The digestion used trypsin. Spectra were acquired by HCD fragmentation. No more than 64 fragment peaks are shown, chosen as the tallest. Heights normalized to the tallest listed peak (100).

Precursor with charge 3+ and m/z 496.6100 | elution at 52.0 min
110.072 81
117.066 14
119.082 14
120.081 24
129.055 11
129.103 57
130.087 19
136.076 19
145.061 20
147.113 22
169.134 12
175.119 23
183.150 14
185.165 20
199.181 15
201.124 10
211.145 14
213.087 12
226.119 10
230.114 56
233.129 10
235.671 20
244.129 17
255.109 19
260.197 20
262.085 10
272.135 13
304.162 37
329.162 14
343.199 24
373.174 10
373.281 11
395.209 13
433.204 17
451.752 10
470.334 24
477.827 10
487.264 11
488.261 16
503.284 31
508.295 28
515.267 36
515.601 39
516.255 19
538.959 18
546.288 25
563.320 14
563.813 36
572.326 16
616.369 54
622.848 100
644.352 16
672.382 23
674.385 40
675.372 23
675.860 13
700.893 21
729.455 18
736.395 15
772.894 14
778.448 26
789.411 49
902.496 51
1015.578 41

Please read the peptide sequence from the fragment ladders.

The precursor at m/z 496.6100, charge 3+, has a neutral mass of 1486.808 Da.

The y series is read from the C-terminus and starts from water plus a proton (19.018):
y1 175.119: +156.101 = R
y2 304.162: +129.043 = E
y3 433.204: +129.042 = E
y4 546.288: +113.084 = L/I
y5 674.385: +128.097 = K
y6 789.411: +115.026 = D
y7 902.496: +113.085 = L/I
y8 1015.578: +113.082 = L/I
Delta (MH+ - last y): 472.24 = unidentified residues

For the b series, read from the N-terminus and start from a proton (1.007):
b2 145.061: +144.054 = a gap that may be G + S (this step gives no order)
b3 244.129: +99.068 = V

The complement of y 1015.578 lies 229.12 from b 244.129: a gap that may be Q + T (this step gives no order)

From these steps alone: (144.054 Da)V(229.12 Da)LLDKLEER. Mass does not tell L from I, so L stands for either.

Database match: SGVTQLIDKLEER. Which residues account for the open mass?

144.054 Da is SG, whose residues add up to 144.053.
229.12 Da is TQ, whose residues add up to 229.106.
Whole peptide: calculated 1486.799 Da, measured 1486.808.

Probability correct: 0.99
Labelled peaks:
117.066,a2
145.061,b2
175.119,y1
226.119,b3-H2O
244.129,b3
304.162,y2
343.199,int(TQL)
395.209,y6++
433.204,y3
451.752,y7++
508.295,y8++
546.288,y4
563.320,y9-H2O++
563.813,y9-NH3++
572.326,y9++
622.848,y10++
672.382,y11++
674.385,y5
700.893,y12++
789.411,y6
902.496,y7
1015.578,y8